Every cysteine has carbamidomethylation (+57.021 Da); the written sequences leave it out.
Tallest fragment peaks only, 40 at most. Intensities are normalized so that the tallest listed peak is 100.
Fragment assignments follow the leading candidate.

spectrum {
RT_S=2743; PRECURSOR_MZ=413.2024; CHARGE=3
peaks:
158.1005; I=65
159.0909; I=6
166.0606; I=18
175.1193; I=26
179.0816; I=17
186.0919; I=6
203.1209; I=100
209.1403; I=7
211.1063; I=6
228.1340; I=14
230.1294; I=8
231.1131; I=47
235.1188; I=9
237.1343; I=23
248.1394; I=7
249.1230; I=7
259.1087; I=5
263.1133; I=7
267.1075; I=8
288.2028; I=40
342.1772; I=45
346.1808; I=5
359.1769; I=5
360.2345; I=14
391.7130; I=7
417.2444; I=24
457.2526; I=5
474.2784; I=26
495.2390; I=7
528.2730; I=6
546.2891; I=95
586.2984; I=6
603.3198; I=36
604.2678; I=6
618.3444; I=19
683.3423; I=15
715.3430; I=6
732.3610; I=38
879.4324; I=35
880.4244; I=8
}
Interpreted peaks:
a2: 203.1209
b2: 231.1131
b3: 359.1769
y3: 360.2345
y4-17: 457.2526
y4: 474.2784
y8-18^2: 495.2390
y5-17: 586.2984
y5: 603.3198
y6-17: 715.3430
y6: 732.3610
y7: 879.4324
Possible peptides:
1. MVQFEENGRK - 0.90
Precursor error: -5.4 ppm | Share of listed intensity explained: 39% | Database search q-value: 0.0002 | Protein match: T-complex protein 1 subunit gamma (CCT3, P49368)

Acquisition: Species: Homo sapiens. Conditions of this sample: material: primary meningeal cells; extract: tryptic digest, total proteome. Cleaved with trypsin. Instrument for these spectra: Q Exactive HF.